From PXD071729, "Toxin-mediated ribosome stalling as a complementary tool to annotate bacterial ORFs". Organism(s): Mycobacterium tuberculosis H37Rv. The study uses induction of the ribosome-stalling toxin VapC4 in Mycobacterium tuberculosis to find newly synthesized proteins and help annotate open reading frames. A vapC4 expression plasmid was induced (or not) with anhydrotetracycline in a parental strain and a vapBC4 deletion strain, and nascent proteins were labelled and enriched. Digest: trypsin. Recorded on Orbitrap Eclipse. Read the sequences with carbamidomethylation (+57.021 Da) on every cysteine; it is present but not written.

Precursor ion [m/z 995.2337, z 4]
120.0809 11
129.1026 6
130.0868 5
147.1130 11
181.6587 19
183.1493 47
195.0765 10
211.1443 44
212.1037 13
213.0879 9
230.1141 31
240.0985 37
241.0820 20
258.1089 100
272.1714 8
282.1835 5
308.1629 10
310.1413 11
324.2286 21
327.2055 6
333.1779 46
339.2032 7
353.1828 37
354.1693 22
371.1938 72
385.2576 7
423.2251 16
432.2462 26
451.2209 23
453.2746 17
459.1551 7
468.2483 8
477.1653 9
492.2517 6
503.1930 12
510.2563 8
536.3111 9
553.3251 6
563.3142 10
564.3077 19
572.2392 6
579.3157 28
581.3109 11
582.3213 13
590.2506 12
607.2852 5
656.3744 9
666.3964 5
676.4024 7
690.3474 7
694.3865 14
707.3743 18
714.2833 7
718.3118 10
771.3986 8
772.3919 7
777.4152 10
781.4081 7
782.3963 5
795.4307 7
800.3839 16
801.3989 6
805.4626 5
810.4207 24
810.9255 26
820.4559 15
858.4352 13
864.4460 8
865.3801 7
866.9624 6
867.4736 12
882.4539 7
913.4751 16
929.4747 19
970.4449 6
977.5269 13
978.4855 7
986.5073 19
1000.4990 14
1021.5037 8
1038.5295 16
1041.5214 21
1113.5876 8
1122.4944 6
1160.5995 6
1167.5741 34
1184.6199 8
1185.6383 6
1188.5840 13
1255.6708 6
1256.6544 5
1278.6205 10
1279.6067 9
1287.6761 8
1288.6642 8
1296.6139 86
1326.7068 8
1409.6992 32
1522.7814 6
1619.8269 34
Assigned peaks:
272.1714 y2+ +PR
385.2576 y3+ +L
656.3744 y6+ +AAE
771.3986 y7+ +D
858.4352 y8+ +S
929.4747 y9+ +A
1000.4990 y10+ +A
1113.5876 y11+ +L
1184.6199 y12+ +A
1255.6708 y13+ +A
1326.7068 y14+ +A
503.1930 b4+
714.2833 b6+ +PN
1122.4944 b10+
492.2517 y10-NH3++
795.4307 y17-H2O++
120.0809 Imm-F
Candidates, best first:
1) MDQQPNPPDVDAFLDSTLVGDDPALAAALAASDAAELPR (confidence 0.90)
Mods: none; Share of listed intensity explained: 10%; Cleavages seen: 14 of 38; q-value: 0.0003; Neutral mass: 3976.906 Da